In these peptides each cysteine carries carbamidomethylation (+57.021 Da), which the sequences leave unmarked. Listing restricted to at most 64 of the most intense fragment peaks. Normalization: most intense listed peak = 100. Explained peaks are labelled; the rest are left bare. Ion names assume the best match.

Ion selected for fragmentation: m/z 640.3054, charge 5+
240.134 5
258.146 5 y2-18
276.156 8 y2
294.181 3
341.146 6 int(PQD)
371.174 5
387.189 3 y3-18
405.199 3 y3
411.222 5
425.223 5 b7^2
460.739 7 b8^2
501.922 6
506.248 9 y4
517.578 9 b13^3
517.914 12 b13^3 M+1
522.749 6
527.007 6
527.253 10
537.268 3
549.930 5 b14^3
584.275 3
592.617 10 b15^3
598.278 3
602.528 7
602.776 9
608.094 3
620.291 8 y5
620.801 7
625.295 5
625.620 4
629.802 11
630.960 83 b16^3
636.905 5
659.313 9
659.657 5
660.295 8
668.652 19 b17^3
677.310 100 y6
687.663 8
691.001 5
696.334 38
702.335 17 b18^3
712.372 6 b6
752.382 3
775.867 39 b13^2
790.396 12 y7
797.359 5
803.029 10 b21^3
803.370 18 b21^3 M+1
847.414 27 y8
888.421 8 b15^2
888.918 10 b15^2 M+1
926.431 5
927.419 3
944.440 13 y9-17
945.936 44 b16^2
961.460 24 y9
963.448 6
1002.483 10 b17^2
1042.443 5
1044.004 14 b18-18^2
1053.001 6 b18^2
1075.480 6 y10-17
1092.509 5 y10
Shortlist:
1. GRQLQEHAQRCGEPQDLTMNGLGNTEEK at M+1 | good
Modified residues: only the fixed ones
Molecular formula: C128H210N44O48S2
Matched intensity: 73%
Backbone bonds with an ion: 17 of 27
Protein match: Zinc finger and BTB domain-containing protein 1 (ZBTB1, Q9Y2K1)
Taxon: Homo sapiens
Order taken from the database: G1-E6, Q9-E13, E27-K28

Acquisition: Material from Homo sapiens was analysed. Enzymatic digestion was performed using trypsin. Dissociation method: HCD.